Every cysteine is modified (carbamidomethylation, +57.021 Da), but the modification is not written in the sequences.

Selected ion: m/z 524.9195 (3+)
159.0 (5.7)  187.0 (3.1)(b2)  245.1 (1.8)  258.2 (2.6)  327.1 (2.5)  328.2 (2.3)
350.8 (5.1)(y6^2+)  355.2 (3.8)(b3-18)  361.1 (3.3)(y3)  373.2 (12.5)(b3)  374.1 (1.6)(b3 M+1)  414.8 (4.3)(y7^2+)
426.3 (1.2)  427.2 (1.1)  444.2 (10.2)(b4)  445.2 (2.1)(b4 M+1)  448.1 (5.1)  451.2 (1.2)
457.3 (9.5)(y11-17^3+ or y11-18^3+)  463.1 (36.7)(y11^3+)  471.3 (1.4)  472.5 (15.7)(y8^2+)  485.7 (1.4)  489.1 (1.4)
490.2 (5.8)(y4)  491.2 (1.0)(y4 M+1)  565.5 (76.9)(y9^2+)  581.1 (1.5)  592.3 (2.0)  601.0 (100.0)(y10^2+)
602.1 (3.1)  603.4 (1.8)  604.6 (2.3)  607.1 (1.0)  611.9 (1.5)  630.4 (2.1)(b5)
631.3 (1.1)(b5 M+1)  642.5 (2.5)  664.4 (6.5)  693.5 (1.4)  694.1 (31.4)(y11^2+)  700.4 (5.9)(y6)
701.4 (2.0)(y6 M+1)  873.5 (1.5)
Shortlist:
  DAWAWDKPIEGRE, near certain, 99%
Mods: none
Molecular formula: C71H101N19O22
Calculated mass: 1571.7369 Da
Share of listed intensity explained: 86%
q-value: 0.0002
Source protein: Elongation factor 1-gamma (tef3, P40921)

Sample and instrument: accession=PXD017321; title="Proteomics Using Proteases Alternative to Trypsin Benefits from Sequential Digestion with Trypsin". The sample under study is from Schizosaccharomyces pombe OY26. Sample details: strain: oy26; material: whole cell lysate; extract: in-gel digest with GluC. Proteins were digested with Glu-C. Instrument = LTQ Orbitrap Elite; fragmentation = CID. Fragment m/z values are accurate only to about 0.5.